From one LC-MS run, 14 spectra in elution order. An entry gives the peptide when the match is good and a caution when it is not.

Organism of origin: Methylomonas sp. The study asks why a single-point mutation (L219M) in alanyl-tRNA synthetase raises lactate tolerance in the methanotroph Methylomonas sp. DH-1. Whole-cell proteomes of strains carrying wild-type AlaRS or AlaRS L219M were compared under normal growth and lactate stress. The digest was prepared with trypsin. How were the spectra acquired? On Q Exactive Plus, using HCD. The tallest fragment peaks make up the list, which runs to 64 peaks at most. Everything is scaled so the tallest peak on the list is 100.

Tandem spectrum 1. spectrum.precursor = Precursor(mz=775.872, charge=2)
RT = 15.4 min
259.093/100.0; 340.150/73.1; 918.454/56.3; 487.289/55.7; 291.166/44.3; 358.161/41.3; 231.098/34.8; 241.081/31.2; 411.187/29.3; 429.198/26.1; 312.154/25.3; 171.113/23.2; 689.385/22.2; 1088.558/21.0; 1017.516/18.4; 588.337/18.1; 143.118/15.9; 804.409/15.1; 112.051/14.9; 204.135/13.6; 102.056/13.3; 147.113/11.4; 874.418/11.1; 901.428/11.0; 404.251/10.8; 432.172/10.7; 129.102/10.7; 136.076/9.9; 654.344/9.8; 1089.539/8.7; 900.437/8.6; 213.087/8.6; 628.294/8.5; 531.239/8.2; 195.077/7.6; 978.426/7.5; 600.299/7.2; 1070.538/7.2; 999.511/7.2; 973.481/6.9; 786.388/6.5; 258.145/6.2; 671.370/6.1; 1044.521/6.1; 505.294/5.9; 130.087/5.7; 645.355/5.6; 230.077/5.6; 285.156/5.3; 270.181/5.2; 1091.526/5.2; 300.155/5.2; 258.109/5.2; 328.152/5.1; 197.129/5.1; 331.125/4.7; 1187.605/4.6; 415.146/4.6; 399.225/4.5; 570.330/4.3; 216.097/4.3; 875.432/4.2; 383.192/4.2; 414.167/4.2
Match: EEVPVNETM[Oxidation]TISGK at M+1
Confidence: likely
Other possibilities: EEVPVN[Deamidated]ETM[Oxidation]TISGK (long shot)
A deamidated peptide is hard to tell from a heavier isotope of the unmodified one.
Peak identities (first sequence): 259.093 b2+; 340.150 b3-H2O+; 487.289 y5-H2O+; 291.166 y3+; 358.161 b3+; 231.098 a2+; 241.081 b2-H2O+; 689.385 y7-CH4SO+; 588.337 y6-CH4SO+; 204.135 y2+; 102.056 a1+; 147.113 y1+; 404.251 y4+; 129.102 y1-H2O+; 258.145 int ISG; 505.294 y5+; 130.087 y1-NH3+; 197.129 int VP

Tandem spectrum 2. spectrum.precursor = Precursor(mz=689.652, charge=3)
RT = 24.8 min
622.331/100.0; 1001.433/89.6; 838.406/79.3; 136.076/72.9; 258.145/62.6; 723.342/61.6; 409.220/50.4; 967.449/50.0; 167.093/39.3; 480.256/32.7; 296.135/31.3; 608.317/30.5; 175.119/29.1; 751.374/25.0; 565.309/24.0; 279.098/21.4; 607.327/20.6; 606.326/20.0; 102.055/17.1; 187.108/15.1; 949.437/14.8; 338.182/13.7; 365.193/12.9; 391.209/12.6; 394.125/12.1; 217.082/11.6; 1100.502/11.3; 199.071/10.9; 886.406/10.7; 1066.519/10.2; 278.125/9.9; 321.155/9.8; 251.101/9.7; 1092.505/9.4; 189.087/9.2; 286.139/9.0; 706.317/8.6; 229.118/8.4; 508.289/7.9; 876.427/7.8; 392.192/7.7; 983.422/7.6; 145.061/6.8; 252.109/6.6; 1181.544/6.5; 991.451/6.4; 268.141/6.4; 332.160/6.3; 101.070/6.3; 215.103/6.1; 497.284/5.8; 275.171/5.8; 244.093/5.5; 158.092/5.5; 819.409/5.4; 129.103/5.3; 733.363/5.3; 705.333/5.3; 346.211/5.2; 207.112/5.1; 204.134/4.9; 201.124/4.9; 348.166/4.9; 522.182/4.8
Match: [Carbamidomethyl]-HTIAQDYDVESEGGVAYR
Confidence: toss-up
Other possibilities: H[Carbamidomethyl]TIAQDYDVESEGGVAYR (long shot)
Too few site-determining ions to place the modification firmly.
Peak identities (first sequence): 622.331 y6+; 1001.433 b8+; 838.406 y8+; 136.076 imm. Y; 723.342 b6+; 409.220 b3+; 967.449 y9+; 167.093 a1+; 480.256 b4+; 296.135 b2+; 608.317 b5+; 175.119 y1+; 751.374 y7+; 565.309 y5+; 279.098 int DY; 102.055 imm. E; 187.108 int DV-CO; 949.437 y9-H2O+; 338.182 y2+; 391.209 b3-H2O+; 394.125 int DYD; 217.082 int ES; 1100.502 b9+; 199.071 int ES-H2O; 886.406 b7+; 1066.519 y10+; 278.125 b2-H2O+; 321.155 y2-NH3+; 251.101 int DY-CO; 189.087 int ES-CO; 706.317 b6-NH3+; 229.118 int VE; 508.289 y4+; 392.192 y3-NH3+; 983.422 b8-H2O+; 1181.544 y11+; 268.141 a2+; 101.070 imm. Q; 215.103 int DV; 244.093 int QD; 158.092 y1-NH3+; 733.363 y7-H2O+; 705.333 b6-H2O+; 201.124 int VE-CO; 522.182 int QDYD

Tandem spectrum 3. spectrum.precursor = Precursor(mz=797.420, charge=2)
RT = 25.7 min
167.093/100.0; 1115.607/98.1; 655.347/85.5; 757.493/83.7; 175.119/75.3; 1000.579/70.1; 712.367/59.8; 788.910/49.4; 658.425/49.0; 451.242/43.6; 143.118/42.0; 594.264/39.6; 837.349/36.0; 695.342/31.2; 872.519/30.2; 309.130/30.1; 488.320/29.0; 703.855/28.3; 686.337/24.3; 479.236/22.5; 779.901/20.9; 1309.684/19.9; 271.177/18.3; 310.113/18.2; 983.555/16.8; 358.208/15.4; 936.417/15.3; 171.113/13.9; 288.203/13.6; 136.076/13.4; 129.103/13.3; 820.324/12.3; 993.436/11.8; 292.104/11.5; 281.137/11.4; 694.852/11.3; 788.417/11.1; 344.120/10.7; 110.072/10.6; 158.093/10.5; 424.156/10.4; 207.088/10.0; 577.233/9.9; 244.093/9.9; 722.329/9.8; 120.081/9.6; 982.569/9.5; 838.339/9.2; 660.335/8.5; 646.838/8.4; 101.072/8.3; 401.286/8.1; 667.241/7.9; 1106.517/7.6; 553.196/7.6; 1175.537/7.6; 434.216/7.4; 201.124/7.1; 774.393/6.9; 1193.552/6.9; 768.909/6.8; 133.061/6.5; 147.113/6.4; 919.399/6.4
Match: GINH[Carbamidomethyl]DQDVGISILR
Confidence: very likely
Modified residues: carbamidomethylation on H4
Formula: C67H112N22O23
Matched intensity: 78%
Backbone bonds with an ion: 13 of 13
Residues whose order the peaks leave open: none
Peak identities: 1115.607 y10+; 655.347 y11++; 757.493 y7+; 175.119 y1+; 1000.579 y9+; 712.367 y12++; 788.910 prec-NH3++; 658.425 y6+; 451.242 a4+; 143.118 a2+; 594.264 b5+; 837.349 b7+; 872.519 y8+; 309.130 int NH[Carbamidomethyl]; 488.320 y4+; 703.855 y12-NH3++; 479.236 b4+; 1309.684 y11+; 271.177 y2-NH3+; 310.113 int H[Carbamidomethyl]D; 983.555 y9-NH3+; 936.417 b8+; 171.113 b2+; 288.203 y2+; 820.324 b7-NH3+; 993.436 b9+; 281.137 int NH[Carbamidomethyl]-CO; 788.417 prec-H2O++; 110.072 imm. H; 158.093 y1-NH3+; 424.156 int NH[Carbamidomethyl]D; 577.233 b5-NH3+; 244.093 int DQ; 722.329 b6+; 982.569 y9-H2O+; 646.838 y11-NH3++; 101.072 imm. Q; 401.286 y3+; 1106.517 b10+; 1175.537 b11-H2O+; 201.124 int IS; 1193.552 b11+; 768.909 y13++

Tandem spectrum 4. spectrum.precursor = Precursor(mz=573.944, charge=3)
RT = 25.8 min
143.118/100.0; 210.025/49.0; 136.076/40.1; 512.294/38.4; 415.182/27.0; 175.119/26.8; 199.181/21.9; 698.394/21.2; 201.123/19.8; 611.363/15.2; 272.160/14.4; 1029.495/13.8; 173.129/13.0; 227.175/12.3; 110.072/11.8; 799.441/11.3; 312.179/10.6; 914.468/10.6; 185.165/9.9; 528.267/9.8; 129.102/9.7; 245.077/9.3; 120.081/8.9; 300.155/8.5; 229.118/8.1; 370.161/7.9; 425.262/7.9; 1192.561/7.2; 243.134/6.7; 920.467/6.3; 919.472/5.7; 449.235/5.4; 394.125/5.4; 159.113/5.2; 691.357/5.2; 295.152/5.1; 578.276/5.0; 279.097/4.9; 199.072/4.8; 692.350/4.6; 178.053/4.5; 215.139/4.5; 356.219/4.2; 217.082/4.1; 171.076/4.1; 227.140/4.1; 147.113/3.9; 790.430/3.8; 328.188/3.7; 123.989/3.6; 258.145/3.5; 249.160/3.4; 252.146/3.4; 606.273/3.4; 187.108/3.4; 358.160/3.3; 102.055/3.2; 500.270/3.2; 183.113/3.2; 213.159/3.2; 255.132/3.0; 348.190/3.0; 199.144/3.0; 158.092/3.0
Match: [Carbamidomethyl]-LEDLYDDTSVSIHR
Confidence: likely
Peak identities: 143.118 a1+; 136.076 imm. Y; 512.294 y4+; 415.182 b3+; 175.119 y1+; 698.394 y6+; 201.123 int SI; 611.363 y5+; 272.160 a2+; 1029.495 y9+; 173.129 int SI-CO; 110.072 imm. H; 799.441 y7+; 312.179 y2+; 914.468 y8+; 528.267 b4+; 245.077 int ED; 300.155 b2+; 229.118 int DL; 425.262 y3+; 1192.561 y10+; 394.125 int YDD; 159.113 int SV-CO; 295.152 y2-NH3+; 279.097 int YD; 199.072 int DT-H2O; 217.082 int DT; 187.108 int SV; 358.160 int EDL; 102.055 imm. E; 500.270 a4+; 183.113 int SI-H2O; 158.092 y1-NH3+

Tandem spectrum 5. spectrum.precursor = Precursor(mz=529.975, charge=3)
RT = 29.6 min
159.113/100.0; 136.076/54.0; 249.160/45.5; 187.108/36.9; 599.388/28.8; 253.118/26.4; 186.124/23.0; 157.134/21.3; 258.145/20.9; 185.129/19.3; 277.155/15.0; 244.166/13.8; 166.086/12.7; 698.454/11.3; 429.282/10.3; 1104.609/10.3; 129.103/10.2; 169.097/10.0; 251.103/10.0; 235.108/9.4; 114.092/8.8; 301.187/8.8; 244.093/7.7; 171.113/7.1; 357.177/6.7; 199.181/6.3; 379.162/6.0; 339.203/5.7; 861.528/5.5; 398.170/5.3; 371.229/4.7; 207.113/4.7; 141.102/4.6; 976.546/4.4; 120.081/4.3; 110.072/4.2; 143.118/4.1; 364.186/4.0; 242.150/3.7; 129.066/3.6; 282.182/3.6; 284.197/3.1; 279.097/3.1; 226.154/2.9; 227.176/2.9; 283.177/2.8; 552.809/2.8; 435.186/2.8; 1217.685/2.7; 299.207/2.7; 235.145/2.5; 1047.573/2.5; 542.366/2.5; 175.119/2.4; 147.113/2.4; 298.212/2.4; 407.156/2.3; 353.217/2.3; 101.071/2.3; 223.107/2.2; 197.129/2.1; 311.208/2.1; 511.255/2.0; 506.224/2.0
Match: SVALLGADYVGLK[Carbamidomethyl]PK
Confidence: likely
Peak identities: 159.113 a2+; 136.076 imm. Y; 187.108 b2+; 599.388 y5+; 157.134 int AL-CO; 258.145 b3+; 185.129 int AL; 244.166 y2+; 698.454 y6+; 429.282 y3+; 1104.609 y10+; 129.103 y1-H2O+; 169.097 b2-H2O+; 251.103 int DY-CO; 244.093 int GAD; 171.113 int VA; 357.177 int LGAD; 199.181 int LL-CO; 371.229 b4+; 976.546 y8+; 143.118 int VA-CO; 242.150 int LGA; 129.066 int GA; 284.197 int VAL; 279.097 int DY; 226.154 y2-H2O+; 227.176 int LL; 283.177 int K[Carbamidomethyl]P; 552.809 y10++; 435.186 int DYVG; 1217.685 y11+; 299.207 int LK[Carbamidomethyl]; 542.366 y4+; 147.113 y1+; 298.212 int ALL; 407.156 int GADY; 353.217 b4-H2O+; 101.071 int GA-CO

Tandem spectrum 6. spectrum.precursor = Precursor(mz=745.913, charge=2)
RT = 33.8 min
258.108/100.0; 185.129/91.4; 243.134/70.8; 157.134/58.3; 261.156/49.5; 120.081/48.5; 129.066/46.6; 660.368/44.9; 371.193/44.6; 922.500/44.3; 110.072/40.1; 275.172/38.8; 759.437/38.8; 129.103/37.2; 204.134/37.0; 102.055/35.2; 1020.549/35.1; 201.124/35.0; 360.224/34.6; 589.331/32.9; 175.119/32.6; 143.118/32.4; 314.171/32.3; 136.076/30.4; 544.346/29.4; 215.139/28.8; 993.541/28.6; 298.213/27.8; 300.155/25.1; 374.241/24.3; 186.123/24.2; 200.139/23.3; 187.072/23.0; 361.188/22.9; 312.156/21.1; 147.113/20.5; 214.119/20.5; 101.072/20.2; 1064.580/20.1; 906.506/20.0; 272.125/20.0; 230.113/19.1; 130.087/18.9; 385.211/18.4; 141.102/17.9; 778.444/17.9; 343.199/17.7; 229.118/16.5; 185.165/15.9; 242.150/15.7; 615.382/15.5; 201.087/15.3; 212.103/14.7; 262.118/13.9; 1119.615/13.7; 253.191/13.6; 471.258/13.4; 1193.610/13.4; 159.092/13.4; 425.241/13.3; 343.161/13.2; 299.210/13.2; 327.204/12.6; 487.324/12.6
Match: AGELVNFVATQVGGK at M+1
Confidence: very likely
Modified residues: none
Formula: C66H108N18O21
Matched intensity: 45%
Backbone bonds with an ion: 12 of 14
Residues whose order the peaks leave open: A1-G2, T10-Q11
Peak identities: 258.108 b3+; 261.156 y3+; 120.081 imm. F; 129.066 b2+; 660.368 y7+; 371.193 b4+; 759.437 y8+; 129.103 y1-H2O+; 204.134 y2+; 102.055 imm. E; 1020.549 y10+; 360.224 y4+; 589.331 y6+; 300.155 int GEL; 186.123 y2-H2O+; 361.188 int VNF; 147.113 y1+; 214.119 int VGG; 101.072 a2+; 906.506 y9+; 230.113 a3+; 130.087 y1-NH3+; 343.199 y4-NH3+; 1119.615 y11+; 471.258 y5-NH3+; 327.204 int LVN

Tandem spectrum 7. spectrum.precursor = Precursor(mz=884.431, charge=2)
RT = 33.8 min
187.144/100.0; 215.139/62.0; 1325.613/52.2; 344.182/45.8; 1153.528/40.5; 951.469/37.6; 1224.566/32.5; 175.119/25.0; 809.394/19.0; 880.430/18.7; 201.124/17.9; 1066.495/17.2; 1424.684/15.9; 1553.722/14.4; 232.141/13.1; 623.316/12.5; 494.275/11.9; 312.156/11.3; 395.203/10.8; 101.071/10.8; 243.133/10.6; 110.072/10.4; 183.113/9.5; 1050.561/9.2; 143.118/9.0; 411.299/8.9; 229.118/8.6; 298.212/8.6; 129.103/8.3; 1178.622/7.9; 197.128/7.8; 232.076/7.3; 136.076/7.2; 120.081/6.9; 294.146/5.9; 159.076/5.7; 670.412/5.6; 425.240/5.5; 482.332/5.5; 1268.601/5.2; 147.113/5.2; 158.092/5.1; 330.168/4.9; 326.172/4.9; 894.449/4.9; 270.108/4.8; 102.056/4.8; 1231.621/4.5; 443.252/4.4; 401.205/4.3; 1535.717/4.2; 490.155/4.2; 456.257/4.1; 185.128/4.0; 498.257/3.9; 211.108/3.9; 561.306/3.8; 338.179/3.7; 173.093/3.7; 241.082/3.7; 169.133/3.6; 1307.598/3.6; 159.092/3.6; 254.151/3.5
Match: no peptide assigned

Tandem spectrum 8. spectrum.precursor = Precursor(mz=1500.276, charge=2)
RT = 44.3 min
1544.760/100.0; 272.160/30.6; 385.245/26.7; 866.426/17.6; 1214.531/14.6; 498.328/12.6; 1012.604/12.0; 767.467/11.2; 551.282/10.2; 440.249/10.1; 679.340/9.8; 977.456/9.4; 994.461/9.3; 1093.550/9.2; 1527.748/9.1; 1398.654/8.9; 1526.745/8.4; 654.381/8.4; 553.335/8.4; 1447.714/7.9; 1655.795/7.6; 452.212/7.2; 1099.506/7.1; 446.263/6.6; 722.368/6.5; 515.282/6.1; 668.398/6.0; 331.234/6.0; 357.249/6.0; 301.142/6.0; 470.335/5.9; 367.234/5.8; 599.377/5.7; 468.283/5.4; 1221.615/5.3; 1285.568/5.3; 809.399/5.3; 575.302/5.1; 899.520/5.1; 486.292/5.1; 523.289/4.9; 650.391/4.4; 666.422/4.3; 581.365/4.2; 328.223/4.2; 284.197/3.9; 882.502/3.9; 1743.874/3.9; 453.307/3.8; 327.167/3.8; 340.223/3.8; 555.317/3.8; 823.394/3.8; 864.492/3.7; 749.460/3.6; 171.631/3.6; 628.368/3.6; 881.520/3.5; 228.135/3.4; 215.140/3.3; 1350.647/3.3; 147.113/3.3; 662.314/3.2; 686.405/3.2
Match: TGILITSVNLQDAQPPEQVQGSFEDAIK at M+1
Confidence: near certain
Modified residues: none
Formula: C131H212N34O46
Matched intensity: 73%
Backbone bonds with an ion: 20 of 27
Residues whose order the peaks leave open: T1-I3, V8-N9, Q11-D12, A13-Q14, V19-Q20, A26-I27
Peak identities: 1544.760 y14+; 272.160 b3+; 385.245 b4+; 866.426 y8+; 498.328 b5+; 1012.604 b10+; 767.467 b8-H2O+; 551.282 int PPEQV; 679.340 int PPEQVQ; 977.456 y9-NH3+; 1093.550 y10+; 1527.748 y14-NH3+; 1526.745 y14-H2O+; 1447.714 y13+; 1655.795 y15-NH3+; 452.212 int QPPE; 446.263 y4+; 722.368 y6+; 668.398 b7-H2O+; 331.234 y3+; 357.249 a4+; 470.335 a5+; 367.234 b4-H2O+; 599.377 b6+; 1221.615 y11+; 809.399 y7+; 575.302 y5+; 899.520 b9+; 581.365 b6-H2O+; 328.223 int LIT; 284.197 int GIL; 882.502 b9-NH3+; 1743.874 y16+; 881.520 b9-H2O+; 228.135 int NL; 215.140 int IT; 1350.647 y12+; 147.113 y1+; 686.405 b7+

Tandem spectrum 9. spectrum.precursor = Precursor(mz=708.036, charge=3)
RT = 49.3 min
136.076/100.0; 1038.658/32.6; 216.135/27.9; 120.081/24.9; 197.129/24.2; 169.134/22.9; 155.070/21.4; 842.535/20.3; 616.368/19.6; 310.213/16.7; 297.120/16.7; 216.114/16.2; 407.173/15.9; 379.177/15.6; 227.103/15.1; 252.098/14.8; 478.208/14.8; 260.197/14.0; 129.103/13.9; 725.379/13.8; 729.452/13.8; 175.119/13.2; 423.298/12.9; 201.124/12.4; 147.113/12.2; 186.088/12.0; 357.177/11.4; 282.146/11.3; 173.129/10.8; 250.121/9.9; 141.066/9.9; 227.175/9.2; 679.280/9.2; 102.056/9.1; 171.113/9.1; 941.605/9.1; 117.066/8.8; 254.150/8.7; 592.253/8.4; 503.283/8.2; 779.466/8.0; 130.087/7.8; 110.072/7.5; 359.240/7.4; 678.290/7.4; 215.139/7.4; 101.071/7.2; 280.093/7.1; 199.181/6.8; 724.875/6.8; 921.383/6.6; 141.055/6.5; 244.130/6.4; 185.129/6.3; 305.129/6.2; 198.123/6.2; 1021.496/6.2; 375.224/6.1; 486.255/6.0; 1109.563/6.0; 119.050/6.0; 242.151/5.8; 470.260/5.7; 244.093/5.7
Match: [Carbamidomethyl]-WYANSQNYPVLLLQDLK
Confidence: likely
Peak identities: 136.076 imm. Y; 1038.658 y9+; 197.129 int PV; 169.134 int PV-CO; 842.535 y7+; 616.368 y5+; 310.213 int PVL; 216.114 a1+; 407.173 b2+; 379.177 a2+; 478.208 b3+; 260.197 y2+; 129.103 y1-H2O+; 729.452 y6+; 423.298 int PVLL; 147.113 y1+; 186.088 int AN; 357.177 int LQD; 227.175 int LL; 679.280 b5+; 941.605 y8+; 592.253 b4+; 503.283 y4+; 130.087 y1-NH3+; 101.071 imm. Q; 199.181 int LL-CO; 921.383 b7+; 375.224 y3+; 486.255 y4-NH3+; 242.151 int LQ; 470.260 int LLQD; 244.093 int QD

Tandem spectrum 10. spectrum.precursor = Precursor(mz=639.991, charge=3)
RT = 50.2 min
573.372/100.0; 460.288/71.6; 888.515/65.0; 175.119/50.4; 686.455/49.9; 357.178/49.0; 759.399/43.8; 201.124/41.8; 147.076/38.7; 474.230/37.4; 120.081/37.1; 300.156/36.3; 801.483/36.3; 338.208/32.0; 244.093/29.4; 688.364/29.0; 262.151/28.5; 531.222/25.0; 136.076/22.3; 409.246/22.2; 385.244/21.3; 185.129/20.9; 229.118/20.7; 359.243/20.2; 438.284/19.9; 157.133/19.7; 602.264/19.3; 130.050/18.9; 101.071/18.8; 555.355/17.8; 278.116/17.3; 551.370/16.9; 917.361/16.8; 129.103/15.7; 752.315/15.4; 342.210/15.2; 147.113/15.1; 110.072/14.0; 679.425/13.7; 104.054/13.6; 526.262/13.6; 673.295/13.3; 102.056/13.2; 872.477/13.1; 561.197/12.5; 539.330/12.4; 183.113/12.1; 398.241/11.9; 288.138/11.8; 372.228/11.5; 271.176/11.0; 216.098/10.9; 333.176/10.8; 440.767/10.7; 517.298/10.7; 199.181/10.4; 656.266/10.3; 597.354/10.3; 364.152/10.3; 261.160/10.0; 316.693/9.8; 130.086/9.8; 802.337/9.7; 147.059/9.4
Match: not identified

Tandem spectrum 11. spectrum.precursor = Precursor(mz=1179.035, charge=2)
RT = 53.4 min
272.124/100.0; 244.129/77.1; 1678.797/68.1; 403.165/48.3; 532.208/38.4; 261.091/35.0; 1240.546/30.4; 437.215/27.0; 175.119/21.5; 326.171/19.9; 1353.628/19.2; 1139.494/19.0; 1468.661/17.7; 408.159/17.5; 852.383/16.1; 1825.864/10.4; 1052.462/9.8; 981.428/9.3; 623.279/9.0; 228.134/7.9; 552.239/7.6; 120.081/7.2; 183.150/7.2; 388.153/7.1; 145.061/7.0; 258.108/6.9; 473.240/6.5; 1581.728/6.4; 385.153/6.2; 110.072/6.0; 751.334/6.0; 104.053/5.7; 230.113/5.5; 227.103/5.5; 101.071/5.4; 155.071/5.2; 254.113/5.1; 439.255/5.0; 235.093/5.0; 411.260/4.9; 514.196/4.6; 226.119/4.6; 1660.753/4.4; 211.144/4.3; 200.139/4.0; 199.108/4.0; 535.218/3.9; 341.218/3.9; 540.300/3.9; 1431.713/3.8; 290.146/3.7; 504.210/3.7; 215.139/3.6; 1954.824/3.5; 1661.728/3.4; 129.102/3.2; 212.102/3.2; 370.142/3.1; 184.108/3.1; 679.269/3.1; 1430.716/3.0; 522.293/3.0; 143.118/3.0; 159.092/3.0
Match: [Carbamidomethyl]-DVMEFPIDITSAETQADFDR
Confidence: likely
Peak identities: 272.124 b2+; 244.129 a2+; 1678.797 y15+; 403.165 b3+; 532.208 b4+; 261.091 int ME; 1240.546 y11+; 437.215 y3+; 175.119 y1+; 326.171 int PID; 1353.628 y12+; 1139.494 y10+; 1468.661 y13+; 408.159 int MEF; 852.383 y7+; 1825.864 y16+; 1052.462 y9+; 981.428 y8+; 623.279 y5+; 552.239 y4+; 120.081 imm. F; 183.150 int PI-CO; 145.061 a1+; 473.240 int FPID; 1581.728 y14+; 385.153 b3-H2O+; 751.334 y6+; 104.053 imm. M; 230.113 int TQ; 101.071 imm. Q; 254.113 b2-H2O+; 439.255 int PIDI; 514.196 b4-H2O+; 211.144 int PI; 535.218 y4-NH3+; 540.300 int PIDIT; 290.146 y2+; 504.210 a4+; 215.139 int IT; 212.102 int TQ-H2O

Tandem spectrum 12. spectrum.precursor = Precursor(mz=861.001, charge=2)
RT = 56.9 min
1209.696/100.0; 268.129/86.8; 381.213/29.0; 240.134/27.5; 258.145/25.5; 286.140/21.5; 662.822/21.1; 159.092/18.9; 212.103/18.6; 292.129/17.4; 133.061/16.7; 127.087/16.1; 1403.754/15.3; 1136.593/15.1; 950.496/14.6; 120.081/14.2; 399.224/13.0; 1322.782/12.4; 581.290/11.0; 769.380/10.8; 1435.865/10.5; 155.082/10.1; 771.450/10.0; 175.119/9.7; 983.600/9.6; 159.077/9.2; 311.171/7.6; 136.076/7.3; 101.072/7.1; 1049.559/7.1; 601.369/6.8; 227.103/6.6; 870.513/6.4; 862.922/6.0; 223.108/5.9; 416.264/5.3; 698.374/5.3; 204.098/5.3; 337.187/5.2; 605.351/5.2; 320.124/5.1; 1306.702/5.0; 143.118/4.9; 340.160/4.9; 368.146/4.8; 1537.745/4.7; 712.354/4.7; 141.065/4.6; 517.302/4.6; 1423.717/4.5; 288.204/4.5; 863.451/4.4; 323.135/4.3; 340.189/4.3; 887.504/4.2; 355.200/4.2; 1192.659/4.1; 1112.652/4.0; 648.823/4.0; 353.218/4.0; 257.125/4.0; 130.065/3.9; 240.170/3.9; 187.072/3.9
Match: [Carbamidomethyl]-EVLLPELVNQILQR
Confidence: toss-up
Other possibilities: E[Carbamidomethyl]VLLPELVNQILQR (long shot)
Too few site-determining ions to place the modification firmly.
Peak identities (first sequence): 1209.696 y10+; 268.129 b2-H2O+; 381.213 b3-H2O+; 258.145 a2+; 286.140 b2+; 399.224 b3+; 1322.782 y11+; 1435.865 y12+; 771.450 y6+; 175.119 y1+; 983.600 y8+; 159.077 a1+; 101.072 imm. Q; 227.103 int PE; 870.513 y7+; 416.264 y3+; 605.351 y10++; 340.189 int LPE; 1192.659 b10+; 1112.652 y9+; 187.072 b1+

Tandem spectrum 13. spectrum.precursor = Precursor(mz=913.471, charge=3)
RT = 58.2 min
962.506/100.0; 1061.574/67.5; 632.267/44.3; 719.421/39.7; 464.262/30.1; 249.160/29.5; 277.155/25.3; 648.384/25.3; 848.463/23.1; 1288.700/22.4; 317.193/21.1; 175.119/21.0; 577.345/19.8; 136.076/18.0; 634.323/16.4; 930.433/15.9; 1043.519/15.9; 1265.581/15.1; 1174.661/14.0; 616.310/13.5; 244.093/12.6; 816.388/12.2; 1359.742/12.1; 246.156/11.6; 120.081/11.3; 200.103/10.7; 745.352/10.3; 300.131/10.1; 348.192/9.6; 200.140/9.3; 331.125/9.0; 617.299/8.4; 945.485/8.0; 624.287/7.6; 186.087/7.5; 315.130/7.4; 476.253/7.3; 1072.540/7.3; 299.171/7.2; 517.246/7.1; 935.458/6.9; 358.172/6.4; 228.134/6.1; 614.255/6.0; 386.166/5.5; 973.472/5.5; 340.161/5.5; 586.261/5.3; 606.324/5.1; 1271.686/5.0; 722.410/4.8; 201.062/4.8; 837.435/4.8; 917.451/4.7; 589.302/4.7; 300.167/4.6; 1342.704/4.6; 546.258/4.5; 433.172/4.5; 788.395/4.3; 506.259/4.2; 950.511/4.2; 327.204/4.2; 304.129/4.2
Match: YIAQGTPGFSGADLANLVNEAALFAAR at M+1
Confidence: near certain
Modified residues: none
Formula: C123H189N33O38
Matched intensity: 78%
Backbone bonds with an ion: 20 of 26
Residues whose order the peaks leave open: Y1-I2, G5-T6, P7-G8, S10-D13
Peak identities: 962.506 y9+; 1061.574 y10+; 719.421 y7+; 464.262 y4+; 249.160 a2+; 277.155 b2+; 648.384 y6+; 848.463 y8+; 1288.700 y12+; 317.193 y3+; 175.119 y1+; 577.345 y5+; 136.076 imm. Y; 634.323 b6+; 1265.581 b13+; 1174.661 y11+; 616.310 b6-H2O+; 244.093 int NE; 1359.742 y13+; 246.156 y2+; 120.081 imm. F; 200.103 int AQ; 348.192 b3+; 200.140 int NL-CO; 331.125 int SGAD; 617.299 b6-NH3+; 945.485 y9-NH3+; 186.087 int QG; 315.130 int NEA; 476.253 b4+; 299.171 int LAN; 935.458 b9+; 358.172 int AQGT; 228.134 int NL; 386.166 int NEAA; 606.324 a6+; 1271.686 y12-NH3+; 917.451 b9-H2O+; 300.167 y3-NH3+; 1342.704 y13-NH3+; 788.395 b8+; 327.204 int NLV

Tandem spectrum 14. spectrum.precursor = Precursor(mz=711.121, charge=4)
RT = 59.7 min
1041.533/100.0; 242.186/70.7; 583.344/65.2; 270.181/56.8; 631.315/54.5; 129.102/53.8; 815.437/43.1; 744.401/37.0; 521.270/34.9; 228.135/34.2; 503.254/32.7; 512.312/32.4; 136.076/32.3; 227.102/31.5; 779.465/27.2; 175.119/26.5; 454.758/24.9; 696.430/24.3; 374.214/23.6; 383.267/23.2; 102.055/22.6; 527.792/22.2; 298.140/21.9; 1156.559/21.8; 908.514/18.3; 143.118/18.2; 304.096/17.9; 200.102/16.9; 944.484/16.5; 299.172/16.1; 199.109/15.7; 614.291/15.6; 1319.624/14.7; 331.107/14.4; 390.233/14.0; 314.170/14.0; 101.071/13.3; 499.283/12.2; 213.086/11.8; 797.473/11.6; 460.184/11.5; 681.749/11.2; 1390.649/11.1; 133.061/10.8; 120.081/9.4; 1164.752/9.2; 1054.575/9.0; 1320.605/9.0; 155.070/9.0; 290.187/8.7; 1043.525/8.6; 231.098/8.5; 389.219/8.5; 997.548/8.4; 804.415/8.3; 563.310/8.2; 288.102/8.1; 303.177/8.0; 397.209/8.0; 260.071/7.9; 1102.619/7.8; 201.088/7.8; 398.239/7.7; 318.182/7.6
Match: [Carbamidomethyl]-VLLEALTEAGAVVQAYDPEALQEAQR
Confidence: likely
Peak identities: 1041.533 y9+; 242.186 a2+; 583.344 b5+; 270.181 b2+; 631.315 y5+; 129.102 a1+; 815.437 y7+; 744.401 y6+; 521.270 y9++; 228.135 int VQ; 503.254 y4+; 512.312 b4+; 136.076 imm. Y; 227.102 int PE; 779.465 b7-H2O+; 175.119 y1+; 696.430 b6+; 374.214 y3+; 383.267 b3+; 102.055 imm. E; 298.140 int PEA; 1156.559 y10+; 908.514 b8-H2O+; 200.102 int QA; 944.484 y8+; 299.172 int VQA; 199.109 int PE-CO; 614.291 y5-NH3+; 1319.624 y11+; 314.170 int LEA; 101.071 imm. Q; 213.086 int DP; 797.473 b7+; 1390.649 y12+; 1054.575 b10+; 231.098 int TE; 997.548 b9+; 303.177 y2+; 201.088 int EA; 398.239 int AVVQ